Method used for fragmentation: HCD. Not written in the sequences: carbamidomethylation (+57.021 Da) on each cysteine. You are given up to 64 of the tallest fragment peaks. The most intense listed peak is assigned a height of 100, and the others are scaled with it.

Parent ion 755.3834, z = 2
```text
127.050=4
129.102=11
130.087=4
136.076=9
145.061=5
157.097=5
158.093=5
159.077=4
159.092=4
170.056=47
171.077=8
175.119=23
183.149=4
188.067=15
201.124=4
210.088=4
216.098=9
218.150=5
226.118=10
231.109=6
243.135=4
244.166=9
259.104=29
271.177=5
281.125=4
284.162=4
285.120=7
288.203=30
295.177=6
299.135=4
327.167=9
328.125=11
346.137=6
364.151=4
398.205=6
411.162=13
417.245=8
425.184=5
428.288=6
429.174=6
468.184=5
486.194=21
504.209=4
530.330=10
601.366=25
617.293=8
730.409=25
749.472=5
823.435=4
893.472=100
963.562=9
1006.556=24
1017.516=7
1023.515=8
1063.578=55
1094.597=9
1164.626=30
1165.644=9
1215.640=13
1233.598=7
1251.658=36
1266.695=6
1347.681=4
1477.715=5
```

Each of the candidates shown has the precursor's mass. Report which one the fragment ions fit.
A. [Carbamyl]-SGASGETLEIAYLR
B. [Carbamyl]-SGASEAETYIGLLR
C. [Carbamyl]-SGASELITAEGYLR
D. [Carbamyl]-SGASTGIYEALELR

D, namely [Carbamyl]-SGASTGIYEALELR. Matching b and y ions: 7 for A, 7 for B, 7 for C and 16 for D.

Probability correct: 0.99
Annotation:
  175.119 y1
  288.203 y2
  417.245 y3
  530.330 y4
  601.366 y5
  730.409 y6
  893.472 y7
  1006.556 y8
  1063.578 y9
  1164.626 y10
  1251.658 y11
  188.067 b2
  259.104 b3
  346.137 b4
  504.209 b6
  617.293 b7
  158.093 y1-NH3
  271.177 y2-NH3
  170.056 b2-H2O
  328.125 b4-H2O
  429.174 b5-H2O
  486.194 b6-H2O
  231.109 a3
  159.077 AS internal
  216.098 GAS internal
  243.135 LE internal
  364.151 YEA internal
  136.076 immonium Y